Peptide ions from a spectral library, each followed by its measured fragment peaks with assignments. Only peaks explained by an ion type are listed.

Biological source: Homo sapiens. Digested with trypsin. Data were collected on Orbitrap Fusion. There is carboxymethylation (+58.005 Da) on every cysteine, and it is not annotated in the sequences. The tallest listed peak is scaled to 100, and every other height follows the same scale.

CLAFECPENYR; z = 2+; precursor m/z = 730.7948
[247.110,100%] a2
[968.377,83%] y7
[1115.448,79%] y8
[839.336,78%] y6
[275.105,75%] b2
[1186.484,72%] y9
[678.323,59%] y5
[346.143,44%] b3
[191.117,12%] AF-CO internal
[219.111,9%] AF internal
[452.226,9%] y3
[277.118,8%] FE internal
[950.364,7%] y7-H2O
[338.181,6%] y2
[175.117,6%] y1
[438.134,6%] FEC internal
[348.154,5%] AFE internal
[328.129,5%] b3-H2O
[249.122,4%] FE-CO internal
[509.172,4%] AFEC internal
[134.026,3%] a1
Probability: 0.99

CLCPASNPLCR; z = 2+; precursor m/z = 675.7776
[915.433,100%] y8
[247.110,50%] a2
[275.105,36%] b2
[458.222,32%] y8^2
[1076.447,25%] y9
[546.271,23%] y4
[747.346,22%] y6
[538.728,16%] y9^2
[134.026,15%] a1
[660.311,12%] y5
[818.386,10%] y7
[436.120,8%] b3
Probability: 0.99

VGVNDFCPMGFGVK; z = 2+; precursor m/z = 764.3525
[735.388,100%] y7
[896.397,66%] y8
[1043.458,44%] y9
[1272.534,41%] y11
[1158.482,30%] y10
[157.096,20%] b2
[129.102,16%] a2
[147.112,16%] y1
Probability: 0.99